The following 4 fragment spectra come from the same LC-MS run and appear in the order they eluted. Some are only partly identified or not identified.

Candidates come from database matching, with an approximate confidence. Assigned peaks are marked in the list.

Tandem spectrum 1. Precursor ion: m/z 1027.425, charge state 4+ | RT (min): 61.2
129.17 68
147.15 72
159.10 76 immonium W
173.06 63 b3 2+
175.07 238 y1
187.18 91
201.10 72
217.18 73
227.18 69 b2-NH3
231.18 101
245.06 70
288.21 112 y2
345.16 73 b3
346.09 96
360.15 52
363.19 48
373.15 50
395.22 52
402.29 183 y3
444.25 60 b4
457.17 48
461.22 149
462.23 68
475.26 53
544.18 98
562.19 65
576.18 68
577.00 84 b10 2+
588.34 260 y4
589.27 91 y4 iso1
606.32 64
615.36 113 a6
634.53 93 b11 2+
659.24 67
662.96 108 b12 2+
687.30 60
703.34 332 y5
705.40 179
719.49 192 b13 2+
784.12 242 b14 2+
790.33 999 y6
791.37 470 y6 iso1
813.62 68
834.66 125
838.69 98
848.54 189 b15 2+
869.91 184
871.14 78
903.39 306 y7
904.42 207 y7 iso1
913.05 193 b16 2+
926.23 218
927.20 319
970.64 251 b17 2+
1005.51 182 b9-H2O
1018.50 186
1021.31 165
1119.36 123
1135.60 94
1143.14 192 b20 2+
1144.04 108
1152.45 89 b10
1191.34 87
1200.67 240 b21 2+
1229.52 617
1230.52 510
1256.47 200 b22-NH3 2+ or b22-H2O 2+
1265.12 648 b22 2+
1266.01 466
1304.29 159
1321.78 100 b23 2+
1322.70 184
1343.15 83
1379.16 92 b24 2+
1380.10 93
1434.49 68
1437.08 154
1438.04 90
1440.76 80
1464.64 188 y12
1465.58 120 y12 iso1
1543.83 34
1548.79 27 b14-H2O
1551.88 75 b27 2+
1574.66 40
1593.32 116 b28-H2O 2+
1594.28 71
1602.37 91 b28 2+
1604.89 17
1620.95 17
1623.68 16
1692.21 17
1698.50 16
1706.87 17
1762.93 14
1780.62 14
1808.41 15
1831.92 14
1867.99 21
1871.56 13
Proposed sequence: SRTVAQQHDEDGIEEEDDDDDEIDDDDTISDWNLR with an M+1 precursor, very high, 99%
Intensity explained: 53% | Measured neutral mass: 4105.671 Da (M+1 peak)

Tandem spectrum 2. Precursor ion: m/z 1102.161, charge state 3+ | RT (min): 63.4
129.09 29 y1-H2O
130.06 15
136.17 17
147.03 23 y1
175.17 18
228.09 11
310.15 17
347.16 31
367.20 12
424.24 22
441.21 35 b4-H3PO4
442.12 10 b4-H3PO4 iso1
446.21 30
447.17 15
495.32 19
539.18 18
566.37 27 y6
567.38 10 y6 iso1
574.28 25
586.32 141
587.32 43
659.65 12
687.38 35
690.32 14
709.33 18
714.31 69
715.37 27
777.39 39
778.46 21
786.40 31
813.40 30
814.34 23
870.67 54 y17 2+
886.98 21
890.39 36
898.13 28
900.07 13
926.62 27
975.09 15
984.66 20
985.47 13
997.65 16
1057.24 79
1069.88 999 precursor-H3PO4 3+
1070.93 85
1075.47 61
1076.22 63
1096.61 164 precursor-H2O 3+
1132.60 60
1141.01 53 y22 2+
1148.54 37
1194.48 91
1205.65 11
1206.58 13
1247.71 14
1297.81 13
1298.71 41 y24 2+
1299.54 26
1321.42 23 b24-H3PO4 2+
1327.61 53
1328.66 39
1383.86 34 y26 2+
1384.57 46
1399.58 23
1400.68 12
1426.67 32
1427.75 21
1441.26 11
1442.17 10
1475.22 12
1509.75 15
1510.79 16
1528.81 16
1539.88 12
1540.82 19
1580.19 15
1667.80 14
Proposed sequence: T[Phospho]RNSGIWESPELDRNLAEDASSTEAAGGYK, low, 55%; TRNS[Phospho]GIWESPELDRNLAEDASSTEAAGGYK, low, 40%
Localization is not certain.
Measured neutral mass: 3303.461 Da

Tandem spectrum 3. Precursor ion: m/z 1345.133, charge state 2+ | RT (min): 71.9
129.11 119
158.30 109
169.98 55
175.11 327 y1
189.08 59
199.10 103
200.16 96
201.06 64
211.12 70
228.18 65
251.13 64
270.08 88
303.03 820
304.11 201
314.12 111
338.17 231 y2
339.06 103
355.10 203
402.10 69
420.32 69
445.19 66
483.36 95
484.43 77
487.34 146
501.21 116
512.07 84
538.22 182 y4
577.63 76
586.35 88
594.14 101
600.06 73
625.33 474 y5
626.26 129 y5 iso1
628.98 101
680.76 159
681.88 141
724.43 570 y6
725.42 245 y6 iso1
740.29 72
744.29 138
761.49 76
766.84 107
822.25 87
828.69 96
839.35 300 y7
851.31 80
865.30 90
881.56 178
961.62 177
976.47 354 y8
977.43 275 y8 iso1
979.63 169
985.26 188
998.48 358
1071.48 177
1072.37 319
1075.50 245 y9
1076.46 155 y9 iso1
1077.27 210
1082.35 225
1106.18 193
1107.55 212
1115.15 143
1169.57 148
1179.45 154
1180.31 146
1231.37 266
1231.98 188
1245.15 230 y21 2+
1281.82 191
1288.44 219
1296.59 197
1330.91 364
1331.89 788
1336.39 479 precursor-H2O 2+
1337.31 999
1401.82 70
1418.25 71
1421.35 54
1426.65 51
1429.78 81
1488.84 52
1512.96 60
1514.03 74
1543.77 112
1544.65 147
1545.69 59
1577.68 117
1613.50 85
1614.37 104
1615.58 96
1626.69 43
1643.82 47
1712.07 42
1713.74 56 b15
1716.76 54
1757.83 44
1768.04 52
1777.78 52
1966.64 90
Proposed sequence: ISM[+15.9949]FCHVE[-18.0106]PEQVICVHDVSSIYR, very low, 10%; ISM[+15.9949]FCHVEPE[-18.0106]QVICVHDVSSIYR, very low, 10%; ISMFCH[+15.9949]VE[-18.0106]PEQVICVHDVSSIYR, very low, 10%
Localization is not certain.
Measured neutral mass: 2688.251 Da

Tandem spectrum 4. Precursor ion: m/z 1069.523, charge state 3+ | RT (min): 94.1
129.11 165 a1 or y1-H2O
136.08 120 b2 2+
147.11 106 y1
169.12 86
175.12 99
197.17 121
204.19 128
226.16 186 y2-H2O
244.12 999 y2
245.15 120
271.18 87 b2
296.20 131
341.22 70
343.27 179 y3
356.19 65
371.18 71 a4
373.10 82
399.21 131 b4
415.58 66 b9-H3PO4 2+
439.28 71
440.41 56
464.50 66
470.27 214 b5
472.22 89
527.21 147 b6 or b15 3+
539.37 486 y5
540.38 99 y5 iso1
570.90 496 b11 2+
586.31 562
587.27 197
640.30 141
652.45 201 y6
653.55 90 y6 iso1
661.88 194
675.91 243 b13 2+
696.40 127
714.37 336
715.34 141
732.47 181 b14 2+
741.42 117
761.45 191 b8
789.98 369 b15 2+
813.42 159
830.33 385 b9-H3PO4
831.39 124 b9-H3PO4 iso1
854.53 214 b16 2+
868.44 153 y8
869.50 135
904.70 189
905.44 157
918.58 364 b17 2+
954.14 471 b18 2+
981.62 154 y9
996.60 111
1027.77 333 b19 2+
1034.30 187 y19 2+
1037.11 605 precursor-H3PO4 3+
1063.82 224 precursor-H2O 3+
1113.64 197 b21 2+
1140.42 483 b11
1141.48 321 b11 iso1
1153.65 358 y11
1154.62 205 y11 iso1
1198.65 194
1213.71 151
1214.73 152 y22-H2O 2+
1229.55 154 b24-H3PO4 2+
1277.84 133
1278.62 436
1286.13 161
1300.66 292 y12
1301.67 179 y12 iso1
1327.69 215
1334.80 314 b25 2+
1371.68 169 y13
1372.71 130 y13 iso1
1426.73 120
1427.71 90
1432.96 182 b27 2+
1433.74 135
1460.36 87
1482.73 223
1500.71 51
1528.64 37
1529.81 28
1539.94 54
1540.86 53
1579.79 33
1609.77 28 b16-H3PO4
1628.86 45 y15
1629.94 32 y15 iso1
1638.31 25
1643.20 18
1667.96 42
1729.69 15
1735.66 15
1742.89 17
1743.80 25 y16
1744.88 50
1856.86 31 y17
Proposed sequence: RNGAAGPHS[Phospho]PDPLLDEQAFGDLTDLPVVPK, very high, 99%
Intensity explained: 65% | Measured neutral mass: 3205.547 Da

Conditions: Taxon: Homo sapiens. Recorded for this sample: strain: HEK; material: cell lysate; extract: GFP-Trap immunoprecipitation, on-bead trypsin/LysC digest; time: 2 days after transfection. Proteins were cut into peptides with trypsin. Fragment spectra were generated by HCD and measured on Orbitrap Fusion. Fragment tolerance: 0.5 m/z.